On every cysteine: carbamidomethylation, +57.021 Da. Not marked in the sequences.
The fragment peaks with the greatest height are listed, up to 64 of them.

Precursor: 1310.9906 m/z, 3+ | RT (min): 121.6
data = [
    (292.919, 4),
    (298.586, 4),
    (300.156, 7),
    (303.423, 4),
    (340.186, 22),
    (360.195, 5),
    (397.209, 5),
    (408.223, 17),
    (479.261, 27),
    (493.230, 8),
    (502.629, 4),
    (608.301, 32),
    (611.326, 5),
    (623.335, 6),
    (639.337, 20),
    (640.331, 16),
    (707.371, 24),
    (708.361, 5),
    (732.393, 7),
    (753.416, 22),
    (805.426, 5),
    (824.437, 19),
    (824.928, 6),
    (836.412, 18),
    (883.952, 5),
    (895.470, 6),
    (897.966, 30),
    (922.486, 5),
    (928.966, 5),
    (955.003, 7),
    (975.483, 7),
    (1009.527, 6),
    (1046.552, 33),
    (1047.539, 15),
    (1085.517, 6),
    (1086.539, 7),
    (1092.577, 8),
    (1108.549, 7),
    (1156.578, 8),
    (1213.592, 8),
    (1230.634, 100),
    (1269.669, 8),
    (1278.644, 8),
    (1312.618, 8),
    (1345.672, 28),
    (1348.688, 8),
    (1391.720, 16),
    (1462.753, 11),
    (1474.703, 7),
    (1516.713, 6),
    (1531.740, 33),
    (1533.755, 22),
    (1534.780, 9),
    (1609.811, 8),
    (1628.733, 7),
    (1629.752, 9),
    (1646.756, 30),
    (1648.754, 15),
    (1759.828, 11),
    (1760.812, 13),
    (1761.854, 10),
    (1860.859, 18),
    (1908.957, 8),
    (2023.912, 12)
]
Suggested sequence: GLEPIEPKEDLGIAANFLYTLN[Deamidated]GEDPSPIEVEAFNK
Match probability: 0.98
Modifications: deamidation on N22 | Elemental formula: C178H272N40O60 | Calculated monoisotopic mass: 3929.9462 Da | Error: +0.9 ppm | Share of listed intensity explained: 69% | Cleavages seen: 24 of 35 | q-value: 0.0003 | Protein: Citrate synthase (BATR1942_12355, A0ABM5LZZ4) | Residues: 140-175 | Observed mass: 3929.950 Da | Order not shown by the fragments: G1-E3, I5-E6, P7-D10, A15-N16, P26-S27, P28-I29, F34-K36
Peak annotations: b3 = 300.156, internal-LEP = 340.186, b4 = 397.209, y3 = 408.223, y4 = 479.261, internal-YTLN[Deamidated] = 493.230, y5 = 608.301, b11(2+) = 611.326, internal-PSPIEV = 623.335, b6 = 639.337, internal-PKEDLG = 640.331, y6 = 707.371, b16(2+) = 824.437, y7 = 836.412, b17(2+) = 897.966, y9 = 1046.552, b10 = 1108.549, y11-NH3 = 1213.592, y11 = 1230.634, b12 = 1278.644, y12 = 1345.672, b13 = 1391.720, b14 = 1462.753, y13 = 1474.703, y14 = 1531.740, y15-H2O = 1628.733, y15-NH3 = 1629.752, y15 = 1646.756, y16 = 1759.828, y17 = 1860.859, y18 = 2023.912

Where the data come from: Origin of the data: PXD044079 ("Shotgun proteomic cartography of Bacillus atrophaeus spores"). Source species: Bacillus atrophaeus ATCC 9372. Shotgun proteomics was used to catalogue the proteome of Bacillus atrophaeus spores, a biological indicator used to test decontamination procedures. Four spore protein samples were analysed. The enzyme used for digestion was trypsin. Note that the instrument was Q Exactive HF.